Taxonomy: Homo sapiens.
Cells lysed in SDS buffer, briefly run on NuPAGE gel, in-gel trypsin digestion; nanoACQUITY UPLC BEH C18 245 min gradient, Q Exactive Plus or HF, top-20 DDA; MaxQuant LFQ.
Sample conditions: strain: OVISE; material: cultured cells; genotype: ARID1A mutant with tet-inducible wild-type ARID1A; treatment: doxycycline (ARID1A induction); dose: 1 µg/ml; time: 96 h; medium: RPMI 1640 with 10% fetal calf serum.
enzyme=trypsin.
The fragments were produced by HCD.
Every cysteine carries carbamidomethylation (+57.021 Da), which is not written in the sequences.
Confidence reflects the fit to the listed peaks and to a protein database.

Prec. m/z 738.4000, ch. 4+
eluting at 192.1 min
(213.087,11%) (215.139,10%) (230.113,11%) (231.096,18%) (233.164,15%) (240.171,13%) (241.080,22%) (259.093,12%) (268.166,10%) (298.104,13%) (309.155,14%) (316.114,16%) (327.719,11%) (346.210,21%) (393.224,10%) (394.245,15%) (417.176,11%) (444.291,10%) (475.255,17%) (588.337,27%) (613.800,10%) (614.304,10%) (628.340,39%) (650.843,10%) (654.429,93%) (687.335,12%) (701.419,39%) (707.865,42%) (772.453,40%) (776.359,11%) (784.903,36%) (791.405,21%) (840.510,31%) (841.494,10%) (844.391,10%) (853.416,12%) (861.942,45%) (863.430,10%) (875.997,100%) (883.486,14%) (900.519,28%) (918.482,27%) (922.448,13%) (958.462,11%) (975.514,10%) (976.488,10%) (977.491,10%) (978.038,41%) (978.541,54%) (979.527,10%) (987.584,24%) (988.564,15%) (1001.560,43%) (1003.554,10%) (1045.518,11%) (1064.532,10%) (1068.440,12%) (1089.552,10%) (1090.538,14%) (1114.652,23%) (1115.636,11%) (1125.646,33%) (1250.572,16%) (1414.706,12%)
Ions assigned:
b(16)++: 861.942
y(10): 1001.560
b(12)++: 707.865
y(8): 772.453
y(7): 701.419
b(14)++: 784.903
y(9): 900.519
b(17)++: 918.482
y(6): 588.337
y(11): 1114.652
y(4): 346.210
y(5): 475.255
int. PGPG: 309.155
y(9)-NH3: 883.486
b(12): 1414.706
b(16)-NH3++: 853.416
b(11)++: 650.843
int. PGI: 268.166
b(7)++: 393.224
Interpretation: PSRPPHLLLECNPGPGILTQALLEAGAK via the M+1 peak
How sure: highly likely
PTMs: only the fixed ones; Chemical formula: C131H217N37O38S; Calculated monoisotopic mass: 2948.5906 Da; Protein match: Dimethyladenosine transferase 2, mitochondrial (TFB2M, Q9H5Q4); Order not shown by the fragments: P1-L7, L8-C11, P13-G14, P15-G16, A25-K28